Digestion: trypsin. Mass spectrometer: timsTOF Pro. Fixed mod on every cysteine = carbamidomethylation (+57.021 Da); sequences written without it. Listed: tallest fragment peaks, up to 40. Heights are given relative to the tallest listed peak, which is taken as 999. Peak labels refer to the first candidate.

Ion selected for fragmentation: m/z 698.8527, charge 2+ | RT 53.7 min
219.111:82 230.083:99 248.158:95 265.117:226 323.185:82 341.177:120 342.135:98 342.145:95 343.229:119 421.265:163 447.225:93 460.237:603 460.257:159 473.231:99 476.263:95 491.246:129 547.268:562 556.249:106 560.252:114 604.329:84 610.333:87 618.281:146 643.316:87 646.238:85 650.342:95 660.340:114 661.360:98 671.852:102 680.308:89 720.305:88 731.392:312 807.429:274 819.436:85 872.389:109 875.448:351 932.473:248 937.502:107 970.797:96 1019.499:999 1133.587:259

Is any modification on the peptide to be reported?
No modification to report.

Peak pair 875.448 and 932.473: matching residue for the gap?
Taking the difference yields 57.025, in agreement with glycine (G), residue mass 57.021.

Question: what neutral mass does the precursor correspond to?
1395.691 Da. Working: subtract the proton mass 1.00728 from the m/z, then multiply by 2.

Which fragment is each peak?
1019.499 [y11], 460.237 [y4], 547.268 [y5], 875.448 [y9], 731.392 [y7], 932.473 [y10], 265.117 [b2], 248.158 [y2], 447.225 [b4-18]

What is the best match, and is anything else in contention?
* YTLSGGSALSPDTK 99%

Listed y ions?
y2, y4, y5, y7, y9, y10 and y11.

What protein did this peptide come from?
Long-chain-fatty-acid--CoA ligase 1 (lcf1, O60135), residues 406 to 419.

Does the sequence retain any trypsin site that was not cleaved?
No site was missed.